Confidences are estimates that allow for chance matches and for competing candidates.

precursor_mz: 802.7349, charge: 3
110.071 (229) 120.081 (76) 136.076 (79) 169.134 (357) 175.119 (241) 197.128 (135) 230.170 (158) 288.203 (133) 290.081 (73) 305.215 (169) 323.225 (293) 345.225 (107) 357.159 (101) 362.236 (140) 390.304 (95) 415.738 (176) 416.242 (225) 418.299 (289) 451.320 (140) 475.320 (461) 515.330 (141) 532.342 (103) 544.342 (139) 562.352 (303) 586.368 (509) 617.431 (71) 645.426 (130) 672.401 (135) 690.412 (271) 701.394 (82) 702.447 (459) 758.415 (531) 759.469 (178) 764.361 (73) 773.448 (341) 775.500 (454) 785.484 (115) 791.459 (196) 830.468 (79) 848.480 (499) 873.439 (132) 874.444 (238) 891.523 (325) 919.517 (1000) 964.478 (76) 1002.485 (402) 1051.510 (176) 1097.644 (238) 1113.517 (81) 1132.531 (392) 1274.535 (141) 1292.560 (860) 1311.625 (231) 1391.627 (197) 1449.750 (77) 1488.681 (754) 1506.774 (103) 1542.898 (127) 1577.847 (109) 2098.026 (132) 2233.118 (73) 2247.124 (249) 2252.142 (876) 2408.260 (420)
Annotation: y1 = 175.119, y2 = 288.203, y3 = 345.225, y5 = 515.330, y6 = 586.368, y7 = 701.394, y8 = 758.415, y9 = 873.439, y10 = 1002.485, b1 = 362.236, b2 = 475.320, b3 = 562.352, b4 = 690.412, b5 = 791.459, b6 = 848.480, b7 = 919.517, y11-H2O = 1113.517, y12-NH3 = 1274.535, b3-H2O = 544.342, b4-H2O = 672.401, b5-H2O = 773.448, b6-H2O = 830.468, a7 = 891.523, internal-PVC[+57.0215] = 357.159, whole tag = 305.215
Candidate peptides:
* [+304.2071]-GISQTGAPVC[+57.0215]EEDGDAGLGIR 99%
Formula: C93[13C]7H165N27[15N]2O37S
Calculated monoisotopic mass: 2405.1817 Da
Share of listed intensity explained: 42%
Backbone bonds with an ion: 16 of 20
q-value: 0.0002
Precursor neutral mass: 2405.183 Da

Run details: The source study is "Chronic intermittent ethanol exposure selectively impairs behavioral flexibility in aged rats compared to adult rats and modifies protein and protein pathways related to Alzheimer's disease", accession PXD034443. organism=Rattus norvegicus. Recorded for this sample: material: hippocampus; time: young adult (8 weeks old at start); tmt mix: ethanol gavage and water gavage rats; fraction: 12. Proteins were cut into peptides with trypsin. Spectra from Q Exactive HF.